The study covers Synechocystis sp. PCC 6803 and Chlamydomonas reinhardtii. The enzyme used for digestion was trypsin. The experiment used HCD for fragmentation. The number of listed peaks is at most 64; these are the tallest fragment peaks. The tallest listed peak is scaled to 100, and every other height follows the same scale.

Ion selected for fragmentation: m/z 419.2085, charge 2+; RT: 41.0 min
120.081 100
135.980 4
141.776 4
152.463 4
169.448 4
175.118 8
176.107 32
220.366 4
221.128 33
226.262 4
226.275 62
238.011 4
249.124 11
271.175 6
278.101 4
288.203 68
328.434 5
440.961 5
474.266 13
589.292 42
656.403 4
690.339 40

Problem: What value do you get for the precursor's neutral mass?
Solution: Computed: 836.402 Da. Method: (m/z − 1.00728) × 2.

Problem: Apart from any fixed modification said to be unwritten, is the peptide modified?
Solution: No modifications to list.

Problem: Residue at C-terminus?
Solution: Arginine [R].

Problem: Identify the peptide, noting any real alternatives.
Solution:
* FTDADLR (99%)

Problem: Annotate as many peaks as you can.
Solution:
ion	m/z
immonium F	120.081
y2	288.203
y5	589.292
y6	690.339
a2	221.128
y4	474.266
b2	249.124
y1	175.118
y2-NH3	271.175